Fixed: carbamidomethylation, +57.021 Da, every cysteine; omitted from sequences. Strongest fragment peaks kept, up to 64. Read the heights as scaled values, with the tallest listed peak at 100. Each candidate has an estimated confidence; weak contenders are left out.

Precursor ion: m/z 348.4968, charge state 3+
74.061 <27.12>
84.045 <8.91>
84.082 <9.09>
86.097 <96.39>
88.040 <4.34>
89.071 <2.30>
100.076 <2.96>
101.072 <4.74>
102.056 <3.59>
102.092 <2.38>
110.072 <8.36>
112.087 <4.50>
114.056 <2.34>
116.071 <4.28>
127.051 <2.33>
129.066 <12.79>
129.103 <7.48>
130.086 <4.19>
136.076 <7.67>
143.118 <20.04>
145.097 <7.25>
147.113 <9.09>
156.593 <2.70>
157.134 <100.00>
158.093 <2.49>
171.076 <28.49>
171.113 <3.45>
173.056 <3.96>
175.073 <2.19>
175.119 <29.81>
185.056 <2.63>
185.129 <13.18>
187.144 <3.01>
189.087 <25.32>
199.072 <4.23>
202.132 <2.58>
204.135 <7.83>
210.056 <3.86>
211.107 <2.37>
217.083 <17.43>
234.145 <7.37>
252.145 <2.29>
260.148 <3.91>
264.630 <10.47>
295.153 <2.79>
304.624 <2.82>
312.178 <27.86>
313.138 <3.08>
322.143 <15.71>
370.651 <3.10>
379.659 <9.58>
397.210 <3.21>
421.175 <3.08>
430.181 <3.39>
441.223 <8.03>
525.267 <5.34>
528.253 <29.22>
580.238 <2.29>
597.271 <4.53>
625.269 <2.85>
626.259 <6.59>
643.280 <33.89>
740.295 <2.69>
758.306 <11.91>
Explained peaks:
  175.119 y(1)
  312.178 y(2)
  156.593 y(2)(2+)
  441.223 y(3)
  528.253 y(4)
  264.630 y(4)(2+)
  643.280 y(5)
  322.143 y(5)(2+)
  758.306 y(6)
  379.659 y(6)(2+)
  430.181 y(7)(2+)
  185.129 b(2)
  158.093 y(1)-17
  295.153 y(2)-17
  625.269 y(5)-18
  626.259 y(5)-17
  313.138 y(5)-18(2+)
  740.295 y(6)-18
  370.651 y(6)-18(2+)
  421.175 y(7)-18(2+)
  157.134 a(2)
  189.087 internal TD-28
  199.072 internal TD-18
  217.083 internal TD
  74.061 imm(T)
  84.045 imm(E-18)
  86.097 imm(L/I)
  88.040 imm(D)
  102.056 imm(E)
  110.072 imm(H)
  112.087 imm(R-17)
Best hit: AITDN(deam)SEHR (prob. 99%)
Elemental formula: C41H66N14O18 | Calculated mass: 1042.4680 Da | Error: +0.6 ppm | Cleavages seen: 7 of 8 | Source protein: Small ribosomal subunit protein uS10 (rps-20, Q8WQA8) | Residues: 10-18 | Order taken from the database: A1-I2

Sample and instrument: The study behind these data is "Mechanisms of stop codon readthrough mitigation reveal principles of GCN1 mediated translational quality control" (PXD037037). Organisms in this study: Caenorhabditis elegans and Homo sapiens. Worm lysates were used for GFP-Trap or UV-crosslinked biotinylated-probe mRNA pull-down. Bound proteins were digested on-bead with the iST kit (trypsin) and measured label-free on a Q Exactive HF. Digestion enzyme: trypsin. Instrument and fragmentation method: Q Exactive HF, HCD.